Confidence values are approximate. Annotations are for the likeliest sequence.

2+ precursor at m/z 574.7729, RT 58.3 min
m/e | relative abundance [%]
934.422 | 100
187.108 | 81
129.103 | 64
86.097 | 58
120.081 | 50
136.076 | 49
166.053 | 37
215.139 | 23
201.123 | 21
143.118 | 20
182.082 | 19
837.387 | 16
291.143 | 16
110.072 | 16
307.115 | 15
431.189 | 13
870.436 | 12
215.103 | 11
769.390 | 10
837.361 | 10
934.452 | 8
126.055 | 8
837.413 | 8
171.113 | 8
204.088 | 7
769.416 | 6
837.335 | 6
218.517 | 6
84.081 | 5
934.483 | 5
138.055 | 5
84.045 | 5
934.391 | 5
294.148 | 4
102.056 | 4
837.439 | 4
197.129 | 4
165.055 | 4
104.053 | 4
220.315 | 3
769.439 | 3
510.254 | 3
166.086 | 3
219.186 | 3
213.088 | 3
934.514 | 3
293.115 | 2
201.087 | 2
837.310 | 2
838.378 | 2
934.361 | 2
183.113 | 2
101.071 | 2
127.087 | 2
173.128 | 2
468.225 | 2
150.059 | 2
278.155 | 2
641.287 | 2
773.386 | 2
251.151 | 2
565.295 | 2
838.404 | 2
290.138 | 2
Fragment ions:
y(1) +M	150.059
y(2) +K	278.155
y(7)	837.387
b(2) +DV	215.103
y(7)-CH4SO	773.386
y(8)-CH4SO	870.436
b(3)-H2O	294.148
a(2)	187.108
int(PPDSL)	510.254
immonium K-NH3	84.081
immonium L/I	86.097
immonium M	104.053
Ranking:
1. DVPPDSLM[+15.9949]KM, 75%
Observed mass: 1147.531 Da

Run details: The sample analysed here came from Homo sapiens. Sample conditions: extract: MHC class I immunoprecipitated peptides. The peptides were not produced by a protease digestion step. Data acquired on orbitrap.